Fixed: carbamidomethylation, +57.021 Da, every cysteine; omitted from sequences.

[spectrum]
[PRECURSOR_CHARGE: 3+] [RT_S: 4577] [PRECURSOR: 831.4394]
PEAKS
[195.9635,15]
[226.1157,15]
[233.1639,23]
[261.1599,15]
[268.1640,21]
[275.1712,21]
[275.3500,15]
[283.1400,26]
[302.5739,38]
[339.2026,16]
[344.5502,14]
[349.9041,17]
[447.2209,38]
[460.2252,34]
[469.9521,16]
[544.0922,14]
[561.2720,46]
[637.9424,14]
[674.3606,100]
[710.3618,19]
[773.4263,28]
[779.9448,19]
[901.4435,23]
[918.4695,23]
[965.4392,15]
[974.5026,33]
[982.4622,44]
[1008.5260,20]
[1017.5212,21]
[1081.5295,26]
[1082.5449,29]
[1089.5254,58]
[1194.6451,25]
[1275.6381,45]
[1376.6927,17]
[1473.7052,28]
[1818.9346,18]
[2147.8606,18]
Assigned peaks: {"460.2252": "y4", "561.2720": "y5", "674.3606": "y6", "773.4263": "y7", "974.5026": "y9", "1089.5254": "y10", "1275.6381": "y12", "1376.6927": "y13", "1473.7052": "y14", "261.1599": "b2", "1818.9346": "b18", "233.1639": "a2"}
Suggested sequence: FLTTVATLATPTSVDSNVLTGNNR (confidence 0.90)
Modified residues: none
Molecular formula: C107H178N30O38
Monoisotopic mass: 2491.2918 Da
Cleavages seen: 10 of 23
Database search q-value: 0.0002
From protein: Pentafunctional AROM polypeptide (ASPBRDRAFT_506980, A0A1L9UP61)
Protein positions: 495-518
Taxon: Aspergillus brasiliensis
Precursor neutral mass: 2491.296 Da

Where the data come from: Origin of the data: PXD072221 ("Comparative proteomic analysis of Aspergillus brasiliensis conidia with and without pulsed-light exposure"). Organism of origin: Aspergillus brasiliensis CBS 101740. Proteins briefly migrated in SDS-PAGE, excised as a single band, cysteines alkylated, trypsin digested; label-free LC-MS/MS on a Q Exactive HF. Experimental condition: strain: CBS 101740; material: conidia; treatment: untreated control; dose: 0 J/cm2. Peptides were produced with trypsin as the protease. The measurements were made on Q Exactive HF.